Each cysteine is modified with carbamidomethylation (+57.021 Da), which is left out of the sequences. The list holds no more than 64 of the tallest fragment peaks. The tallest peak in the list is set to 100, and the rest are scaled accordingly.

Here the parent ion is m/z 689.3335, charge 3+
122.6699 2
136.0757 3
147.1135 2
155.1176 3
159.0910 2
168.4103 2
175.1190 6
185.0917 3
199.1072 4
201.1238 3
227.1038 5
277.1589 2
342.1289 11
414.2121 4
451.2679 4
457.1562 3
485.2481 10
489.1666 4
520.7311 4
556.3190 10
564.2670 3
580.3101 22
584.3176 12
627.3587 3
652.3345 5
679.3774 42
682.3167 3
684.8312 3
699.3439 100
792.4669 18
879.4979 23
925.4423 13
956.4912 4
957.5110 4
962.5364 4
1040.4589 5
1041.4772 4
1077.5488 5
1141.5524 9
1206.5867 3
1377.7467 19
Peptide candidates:
1) RGAEAVDPEDM(+15.99)SLVELYR 0.99
Modified residues: oxidation on M11 | Cleavages seen: 12 of 17 | Precursor neutral mass: 2064.979 Da
Matched peaks:
122.6699 2 unknown
136.0757 3 imm Y
147.1135 2 unknown
155.1176 3 unknown
159.0910 2 unknown
168.4103 2 unknown
175.1190 6 y1
185.0917 3 unknown
199.1072 4 PE-CO internal
201.1238 3 SL internal
227.1038 5 PE internal
277.1589 2 unknown
342.1289 11 DPE internal
414.2121 4 b4
451.2679 4 y3
457.1562 3 DPED internal
485.2481 10 b5
489.1666 4 PEDM(+15.99) internal
520.7311 4 b10++
556.3190 10 a6
564.2670 3 unknown
580.3101 22 y4
584.3176 12 b6
627.3587 3 unknown
652.3345 5 unknown
679.3774 42 y5
682.3167 3 b7-NH3
684.8312 3 unknown
699.3439 100 b7
792.4669 18 y6
879.4979 23 y7
925.4423 13 b9
956.4912 4 unknown
957.5110 4 unknown
962.5364 4 y8-CH4SO
1040.4589 5 b10
1041.4772 4 unknown
1077.5488 5 unknown
1141.5524 9 y9
1206.5867 3 unknown
1377.7467 19 unknown

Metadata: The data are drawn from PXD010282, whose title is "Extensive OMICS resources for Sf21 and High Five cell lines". The study covers Spodoptera frugiperda and Trichoplusia ni. Recorded for this sample: strain: High Five; material: cells; extract: tryptic peptides, high pH reversed-phase prefractionated; method: MaxQuant Andromeda peak list, HCD FTMS. Protein cleavage by trypsin. Note that fragments of known charge are reported as if singly charged.